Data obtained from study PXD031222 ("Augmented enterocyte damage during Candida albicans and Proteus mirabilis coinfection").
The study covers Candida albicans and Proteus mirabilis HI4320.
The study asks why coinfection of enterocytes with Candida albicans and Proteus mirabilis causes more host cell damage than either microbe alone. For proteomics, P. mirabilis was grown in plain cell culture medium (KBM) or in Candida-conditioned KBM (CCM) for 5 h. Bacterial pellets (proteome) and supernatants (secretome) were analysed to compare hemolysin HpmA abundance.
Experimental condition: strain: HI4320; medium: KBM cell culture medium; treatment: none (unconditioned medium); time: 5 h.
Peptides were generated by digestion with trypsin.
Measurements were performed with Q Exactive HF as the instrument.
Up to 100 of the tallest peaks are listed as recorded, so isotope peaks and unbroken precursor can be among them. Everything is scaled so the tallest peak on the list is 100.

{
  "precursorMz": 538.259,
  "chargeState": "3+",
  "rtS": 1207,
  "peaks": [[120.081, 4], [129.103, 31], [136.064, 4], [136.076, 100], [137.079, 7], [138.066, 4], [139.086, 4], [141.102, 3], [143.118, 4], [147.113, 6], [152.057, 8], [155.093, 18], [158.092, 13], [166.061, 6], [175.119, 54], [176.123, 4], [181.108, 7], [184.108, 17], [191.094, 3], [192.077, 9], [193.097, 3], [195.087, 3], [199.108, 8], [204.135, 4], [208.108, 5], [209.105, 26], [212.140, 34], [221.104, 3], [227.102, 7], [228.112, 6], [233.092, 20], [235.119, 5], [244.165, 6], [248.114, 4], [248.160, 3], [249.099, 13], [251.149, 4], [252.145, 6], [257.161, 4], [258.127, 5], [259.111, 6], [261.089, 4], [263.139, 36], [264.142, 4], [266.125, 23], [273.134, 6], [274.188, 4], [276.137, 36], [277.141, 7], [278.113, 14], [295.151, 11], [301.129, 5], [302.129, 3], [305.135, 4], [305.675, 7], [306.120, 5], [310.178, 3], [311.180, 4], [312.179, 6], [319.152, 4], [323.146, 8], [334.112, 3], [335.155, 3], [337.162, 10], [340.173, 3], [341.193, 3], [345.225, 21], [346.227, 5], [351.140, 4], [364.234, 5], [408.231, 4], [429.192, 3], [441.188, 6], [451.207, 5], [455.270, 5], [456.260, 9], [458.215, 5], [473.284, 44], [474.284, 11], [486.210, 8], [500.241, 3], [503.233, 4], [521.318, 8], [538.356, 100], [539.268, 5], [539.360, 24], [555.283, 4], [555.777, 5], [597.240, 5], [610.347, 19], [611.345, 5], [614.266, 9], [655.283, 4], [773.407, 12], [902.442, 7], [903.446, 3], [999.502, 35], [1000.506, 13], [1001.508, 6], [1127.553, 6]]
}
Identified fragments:
m/z 175.12: y1
m/z 274.19: y2
m/z 345.23: y3
m/z 473.28: y4
m/z 610.35: y5
m/z 305.68: y5²⁺
m/z 773.41: y6
m/z 902.44: y7
m/z 999.50: y8
m/z 1127.55: y9
m/z 278.11: b2
m/z 486.21: b4
m/z 614.27: b5
m/z 158.09: y1-NH3
m/z 257.16: y2-NH3
m/z 455.27: y4-H2O
m/z 456.26: y4-NH3
m/z 555.28: y9-H2O²⁺
m/z 261.09: b2-NH3
m/z 597.24: b5-NH3
m/z 458.22: a4
m/z 181.11: internal AH-CO
m/z 199.11: internal PE-CO
m/z 209.11: internal AH
m/z 227.10: internal PE
m/z 266.13: internal HQ
m/z 273.13: internal YH-CO
m/z 301.13: internal YH
m/z 323.15: internal NAH
m/z 337.16: internal AHQ
m/z 429.19: internal YHQ
m/z 451.21: internal NAHQ
m/z 655.28: internal PEYHQ
m/z 136.08: imm. Y
m/z 137.08: imm. Y M+1
m/z 176.12: y1 M+1
m/z 346.23: y3 M+1
m/z 474.28: y4 M+1
m/z 903.45: y7 M+1
m/z 1000.51: y8 M+1
m/z 1001.51: y8 M+2
Ranked matches: {"YNAHQPEYHQAVR": "confident, 99%"}
Mods: none | Chemical formula: C71H101N23O21 | Calculated monoisotopic mass: 1611.7542 Da | Share of listed intensity explained: 50% | Backbone bonds with an ion: 10 of 12 | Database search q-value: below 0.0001 | Species: Proteus mirabilis | Observed mass: 1611.755 Da | Order not shown by the fragments: Y1-N2, A3-H4